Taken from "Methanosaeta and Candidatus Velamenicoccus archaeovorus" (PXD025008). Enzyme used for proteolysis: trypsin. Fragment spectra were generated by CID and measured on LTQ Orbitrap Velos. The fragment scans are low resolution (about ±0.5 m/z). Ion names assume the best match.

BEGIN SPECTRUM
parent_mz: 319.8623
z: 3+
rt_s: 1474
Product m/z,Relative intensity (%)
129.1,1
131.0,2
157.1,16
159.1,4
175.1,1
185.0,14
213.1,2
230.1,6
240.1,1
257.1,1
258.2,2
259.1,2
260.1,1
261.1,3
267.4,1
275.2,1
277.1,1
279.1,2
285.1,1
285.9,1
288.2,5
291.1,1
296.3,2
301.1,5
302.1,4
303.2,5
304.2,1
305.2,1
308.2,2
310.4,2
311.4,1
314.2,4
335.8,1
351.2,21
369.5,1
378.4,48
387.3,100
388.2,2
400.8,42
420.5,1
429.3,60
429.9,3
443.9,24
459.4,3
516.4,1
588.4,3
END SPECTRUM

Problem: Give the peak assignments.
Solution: 288.2 = y2; 387.3 = y6²⁺; 443.9 = y7²⁺; 185.0 = b2; 378.4 = y6-H2O²⁺; 157.1 = a2 or y1-H2O

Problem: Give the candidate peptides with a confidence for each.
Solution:
- ALEKDLIR, very high, 99%